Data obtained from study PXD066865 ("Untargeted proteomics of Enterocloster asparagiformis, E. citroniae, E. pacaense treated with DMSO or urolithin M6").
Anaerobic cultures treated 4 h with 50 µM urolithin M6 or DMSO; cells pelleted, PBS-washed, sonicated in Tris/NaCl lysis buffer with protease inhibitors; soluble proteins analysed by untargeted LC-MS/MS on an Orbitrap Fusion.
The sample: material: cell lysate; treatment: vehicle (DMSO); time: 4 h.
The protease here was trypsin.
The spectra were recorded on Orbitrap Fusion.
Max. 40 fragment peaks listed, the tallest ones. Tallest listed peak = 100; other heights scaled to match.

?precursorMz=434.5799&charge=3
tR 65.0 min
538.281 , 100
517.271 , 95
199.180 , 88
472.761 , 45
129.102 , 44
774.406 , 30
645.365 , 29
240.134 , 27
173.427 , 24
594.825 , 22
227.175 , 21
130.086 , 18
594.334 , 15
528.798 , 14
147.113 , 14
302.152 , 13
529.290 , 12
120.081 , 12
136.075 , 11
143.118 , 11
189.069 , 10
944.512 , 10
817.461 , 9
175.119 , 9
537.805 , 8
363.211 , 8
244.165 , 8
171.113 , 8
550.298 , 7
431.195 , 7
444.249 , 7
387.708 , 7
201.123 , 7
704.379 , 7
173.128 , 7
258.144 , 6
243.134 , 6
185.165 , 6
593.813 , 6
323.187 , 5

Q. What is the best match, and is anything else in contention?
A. LIMGIEKPTSGR (0.99)

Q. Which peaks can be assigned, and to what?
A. 143.12 = int(GI-CO), 171.11 = int(GI), 175.12 = y1, 189.07 = int(MG), 199.18 = a2, 227.18 = b2, 240.13 = int(EK-H2O), 243.13 = int(IE), 258.14 = int(EK), 302.15 = int(IMG), 323.19 = y6(2+), 387.71 = y7(2+), 431.20 = int(MGIE), 444.25 = y8(2+), 472.76 = y9(2+), 517.27 = y5, 538.28 = y10(2+), 594.83 = y11(2+), 645.37 = y6, 774.41 = y7, 944.51 = y9

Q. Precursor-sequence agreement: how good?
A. The calculated m/z equals 434.5797; accordingly, the error equals +0.4 ppm.